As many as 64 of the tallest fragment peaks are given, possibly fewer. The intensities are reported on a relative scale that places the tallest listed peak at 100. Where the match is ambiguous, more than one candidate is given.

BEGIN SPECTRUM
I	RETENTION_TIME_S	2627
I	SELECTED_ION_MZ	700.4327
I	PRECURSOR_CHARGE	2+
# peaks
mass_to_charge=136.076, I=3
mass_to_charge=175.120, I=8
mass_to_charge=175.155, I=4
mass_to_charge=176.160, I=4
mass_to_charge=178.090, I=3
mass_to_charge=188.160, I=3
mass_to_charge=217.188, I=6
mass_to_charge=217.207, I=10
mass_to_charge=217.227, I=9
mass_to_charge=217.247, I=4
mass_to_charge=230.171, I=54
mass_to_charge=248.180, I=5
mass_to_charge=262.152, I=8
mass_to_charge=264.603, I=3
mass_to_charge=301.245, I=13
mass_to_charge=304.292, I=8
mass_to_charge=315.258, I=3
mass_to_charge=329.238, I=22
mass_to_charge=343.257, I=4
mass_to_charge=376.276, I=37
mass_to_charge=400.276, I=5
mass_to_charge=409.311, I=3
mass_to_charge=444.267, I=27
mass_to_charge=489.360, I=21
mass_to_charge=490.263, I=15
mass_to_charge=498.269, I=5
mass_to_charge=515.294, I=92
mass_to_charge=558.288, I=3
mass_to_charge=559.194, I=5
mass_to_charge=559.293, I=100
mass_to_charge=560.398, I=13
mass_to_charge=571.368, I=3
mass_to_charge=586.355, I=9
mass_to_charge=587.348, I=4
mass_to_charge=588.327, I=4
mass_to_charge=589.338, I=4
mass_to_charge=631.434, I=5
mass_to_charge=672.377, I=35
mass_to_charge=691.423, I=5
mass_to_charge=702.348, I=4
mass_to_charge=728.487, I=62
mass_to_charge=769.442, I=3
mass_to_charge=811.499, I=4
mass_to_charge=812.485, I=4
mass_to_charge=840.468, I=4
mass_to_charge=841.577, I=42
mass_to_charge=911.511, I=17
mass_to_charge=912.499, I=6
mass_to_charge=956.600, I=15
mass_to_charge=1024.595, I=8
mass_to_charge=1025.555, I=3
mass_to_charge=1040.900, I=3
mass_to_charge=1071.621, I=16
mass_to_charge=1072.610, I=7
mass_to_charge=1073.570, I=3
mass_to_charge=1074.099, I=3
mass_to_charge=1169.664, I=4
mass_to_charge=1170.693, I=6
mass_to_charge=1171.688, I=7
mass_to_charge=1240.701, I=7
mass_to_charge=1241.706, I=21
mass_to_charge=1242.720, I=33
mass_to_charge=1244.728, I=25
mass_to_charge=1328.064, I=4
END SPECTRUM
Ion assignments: intact tag = 230.171 | a1 = 301.245 | b1 = 329.238 | y1 = 376.276 | b2 = 444.267 | y2 = 489.360 | b3 = 559.293 | y3 = 560.398 | y4 = 631.434 | b4 = 672.377 | precursor-H2O++ = 691.423 | y5 = 728.487 | b6 = 840.468 | y6 = 841.577 | b7 = 911.511 | y7 = 956.600 | b8 = 1024.595 | y8 = 1071.621
Proposed sequence: [TMT6plex]-VDDLPAALK[TMT6plex] [0.99]
Precursor mass error: +1.5 ppm
Explained intensity: 56%
Backbone bonds with an ion: 8 of 8
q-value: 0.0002
Order not fixed by the main ion series: none

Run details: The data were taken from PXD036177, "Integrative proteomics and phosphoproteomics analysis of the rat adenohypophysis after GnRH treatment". The biological material was derived from Rattus norvegicus. Conditions of this sample: material: adenohypophysis; multiplexed conditions: negative control and GnRH (gonadorelin) treated. The protein sample was treated with trypsin for digestion. Acquisition details: instrument Q Exactive HF, fragmentation HCD.